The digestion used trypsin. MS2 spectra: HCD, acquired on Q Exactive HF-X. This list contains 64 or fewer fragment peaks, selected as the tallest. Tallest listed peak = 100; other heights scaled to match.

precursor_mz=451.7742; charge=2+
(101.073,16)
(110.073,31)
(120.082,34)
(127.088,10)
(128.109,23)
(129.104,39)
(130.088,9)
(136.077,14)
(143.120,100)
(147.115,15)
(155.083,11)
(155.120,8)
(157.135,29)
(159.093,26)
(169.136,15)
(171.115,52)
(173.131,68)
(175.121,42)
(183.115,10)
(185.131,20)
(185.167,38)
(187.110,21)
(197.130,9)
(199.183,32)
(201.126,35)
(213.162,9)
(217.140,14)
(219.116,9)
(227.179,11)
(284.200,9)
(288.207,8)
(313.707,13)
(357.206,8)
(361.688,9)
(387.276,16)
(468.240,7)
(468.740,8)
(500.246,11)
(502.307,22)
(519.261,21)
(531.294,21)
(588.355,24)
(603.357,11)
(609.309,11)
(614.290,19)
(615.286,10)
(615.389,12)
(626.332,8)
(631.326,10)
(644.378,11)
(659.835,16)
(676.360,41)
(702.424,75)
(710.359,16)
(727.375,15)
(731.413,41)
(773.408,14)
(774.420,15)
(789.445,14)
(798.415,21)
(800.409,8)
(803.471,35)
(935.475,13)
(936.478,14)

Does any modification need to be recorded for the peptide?
No, none.

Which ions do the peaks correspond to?
173.131 a2 | 175.121 y1 | 183.115 b2-H2O | 201.126 b2 | 288.207 y2 | 387.276 y3 | 502.307 y4 | 615.389 y5 | 702.424 y6 | 803.471 y7

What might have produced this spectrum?
- VTSLDVLR (0.99)
Probably co-isolated: VAIVTGPVEHAINGMHR/4 at m/z 451.00, with 171.115 b2 | 284.200 b3 | 500.246 y4 | 614.290 y5 | 727.375 y6 | 798.415 y7 | 935.475 y8